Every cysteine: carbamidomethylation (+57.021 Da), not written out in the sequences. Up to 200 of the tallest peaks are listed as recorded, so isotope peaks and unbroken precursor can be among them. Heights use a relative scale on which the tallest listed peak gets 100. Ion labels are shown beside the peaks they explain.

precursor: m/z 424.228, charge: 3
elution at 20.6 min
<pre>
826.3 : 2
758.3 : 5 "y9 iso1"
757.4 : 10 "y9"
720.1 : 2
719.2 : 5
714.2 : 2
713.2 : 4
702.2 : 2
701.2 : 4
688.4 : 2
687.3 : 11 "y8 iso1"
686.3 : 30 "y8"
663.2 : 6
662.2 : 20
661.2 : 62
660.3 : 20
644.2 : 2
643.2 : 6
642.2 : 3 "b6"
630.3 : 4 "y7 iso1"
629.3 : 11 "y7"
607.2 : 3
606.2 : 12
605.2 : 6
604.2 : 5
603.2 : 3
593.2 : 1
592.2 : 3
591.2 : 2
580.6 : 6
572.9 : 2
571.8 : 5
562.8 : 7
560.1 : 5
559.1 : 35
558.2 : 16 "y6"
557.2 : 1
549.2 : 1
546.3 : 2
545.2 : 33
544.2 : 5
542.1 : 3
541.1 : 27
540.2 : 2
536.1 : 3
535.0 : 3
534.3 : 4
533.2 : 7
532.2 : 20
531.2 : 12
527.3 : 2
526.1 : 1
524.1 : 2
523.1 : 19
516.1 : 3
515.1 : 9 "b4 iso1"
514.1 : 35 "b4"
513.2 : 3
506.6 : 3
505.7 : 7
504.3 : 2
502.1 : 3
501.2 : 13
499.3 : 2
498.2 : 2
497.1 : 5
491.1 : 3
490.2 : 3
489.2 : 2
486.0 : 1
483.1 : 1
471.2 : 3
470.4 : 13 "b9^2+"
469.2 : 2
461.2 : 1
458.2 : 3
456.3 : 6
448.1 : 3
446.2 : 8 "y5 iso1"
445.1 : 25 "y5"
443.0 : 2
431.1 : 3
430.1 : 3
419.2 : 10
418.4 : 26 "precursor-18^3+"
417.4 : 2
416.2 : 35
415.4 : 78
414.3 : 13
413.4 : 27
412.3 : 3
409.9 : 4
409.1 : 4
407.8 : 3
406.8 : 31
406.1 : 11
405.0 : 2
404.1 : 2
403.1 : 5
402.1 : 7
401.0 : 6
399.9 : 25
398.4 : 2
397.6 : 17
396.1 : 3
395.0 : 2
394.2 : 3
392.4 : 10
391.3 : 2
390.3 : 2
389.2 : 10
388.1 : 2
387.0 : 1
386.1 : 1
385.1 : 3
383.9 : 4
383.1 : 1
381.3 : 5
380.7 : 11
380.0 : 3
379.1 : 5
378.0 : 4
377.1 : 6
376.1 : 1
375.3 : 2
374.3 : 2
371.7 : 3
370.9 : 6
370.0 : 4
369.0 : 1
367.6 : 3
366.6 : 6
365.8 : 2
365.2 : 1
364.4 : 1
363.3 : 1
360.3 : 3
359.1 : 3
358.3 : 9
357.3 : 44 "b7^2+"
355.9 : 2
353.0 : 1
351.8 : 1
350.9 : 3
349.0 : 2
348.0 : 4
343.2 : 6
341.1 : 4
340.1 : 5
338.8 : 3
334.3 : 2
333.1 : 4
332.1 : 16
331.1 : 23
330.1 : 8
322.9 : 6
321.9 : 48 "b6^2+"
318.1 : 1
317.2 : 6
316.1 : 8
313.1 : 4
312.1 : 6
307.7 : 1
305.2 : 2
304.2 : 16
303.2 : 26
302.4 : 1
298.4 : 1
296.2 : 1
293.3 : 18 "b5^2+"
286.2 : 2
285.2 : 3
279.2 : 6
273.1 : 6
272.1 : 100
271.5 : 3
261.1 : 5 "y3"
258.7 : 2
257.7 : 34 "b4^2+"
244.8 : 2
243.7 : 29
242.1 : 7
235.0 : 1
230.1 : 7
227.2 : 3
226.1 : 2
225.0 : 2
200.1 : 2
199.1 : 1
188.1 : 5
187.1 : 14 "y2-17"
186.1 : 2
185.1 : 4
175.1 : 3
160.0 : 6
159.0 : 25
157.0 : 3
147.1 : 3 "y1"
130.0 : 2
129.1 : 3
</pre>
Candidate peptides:
* RM[Oxidation]GH[Oxidation]AGAIIAGGK (0.70)
* another sequence or form (0.30)
Observed mass: 1269.662 Da

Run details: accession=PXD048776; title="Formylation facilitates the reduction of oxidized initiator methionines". This sample is of Escherichia coli origin. The study asks how formylation or acetylation of initiator methionines affects their oxidation and their enzymatic reduction by methionine sulfoxide reductases. These two runs appear to be in vitro assays of a formylated MobB N-terminal substrate reduced by MsrA or by MsrB. Sample conditions: method: C18 nanoLC, Orbitrap Fusion Lumos, positive mode, DDA CID. Enzymatic digestion was performed using trypsin. The data were collected using CID fragmentation. Low-resolution MS/MS; allow 0.5 m/z on fragment masses.